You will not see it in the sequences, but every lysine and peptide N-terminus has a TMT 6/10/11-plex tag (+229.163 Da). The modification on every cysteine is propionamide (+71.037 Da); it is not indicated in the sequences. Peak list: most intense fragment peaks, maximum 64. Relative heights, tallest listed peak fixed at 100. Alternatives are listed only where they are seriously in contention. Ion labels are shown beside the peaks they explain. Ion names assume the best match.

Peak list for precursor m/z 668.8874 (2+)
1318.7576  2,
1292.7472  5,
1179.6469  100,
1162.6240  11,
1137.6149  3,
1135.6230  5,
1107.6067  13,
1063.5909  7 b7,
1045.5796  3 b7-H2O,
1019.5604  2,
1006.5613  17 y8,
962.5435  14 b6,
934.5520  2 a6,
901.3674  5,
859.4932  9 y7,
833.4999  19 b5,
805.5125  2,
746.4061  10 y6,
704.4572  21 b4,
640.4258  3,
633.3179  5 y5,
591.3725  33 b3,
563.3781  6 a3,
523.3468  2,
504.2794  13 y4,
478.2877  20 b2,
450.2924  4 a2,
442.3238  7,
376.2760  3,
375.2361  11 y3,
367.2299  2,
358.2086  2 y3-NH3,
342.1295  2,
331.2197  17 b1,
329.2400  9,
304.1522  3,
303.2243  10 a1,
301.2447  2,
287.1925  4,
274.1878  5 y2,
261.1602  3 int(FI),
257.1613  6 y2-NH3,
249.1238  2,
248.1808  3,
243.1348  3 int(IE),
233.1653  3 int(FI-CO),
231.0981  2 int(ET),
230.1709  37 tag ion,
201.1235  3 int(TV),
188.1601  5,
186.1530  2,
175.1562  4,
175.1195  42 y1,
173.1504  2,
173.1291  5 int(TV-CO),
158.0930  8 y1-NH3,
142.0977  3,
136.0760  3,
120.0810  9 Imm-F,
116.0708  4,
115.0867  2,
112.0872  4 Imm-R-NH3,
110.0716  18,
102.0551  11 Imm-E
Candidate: TFIIEETVR [0.99]
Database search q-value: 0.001; Protein match: Voltage-gated potassium channel subunit beta-1 (Kcnab2, A0A571BEM7); Residues: 211-219; Taxon: Mus musculus; Measured neutral mass: 1335.760 Da; Order not fixed by the main ion series: none

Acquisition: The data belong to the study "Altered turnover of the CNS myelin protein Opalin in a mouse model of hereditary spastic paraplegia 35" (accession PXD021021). In terms of species, the sample is from Mus musculus. Recorded for this sample: material: brain myelin; mixed conditions: wild type and FA2H knockout at 6, 13 and 17 months. The protein sample was treated with trypsin for digestion. Acquisition was done on LTQ Orbitrap Velos. Multiply charged fragments may be listed at their singly charged m/z, since the data were charge-deconvoluted.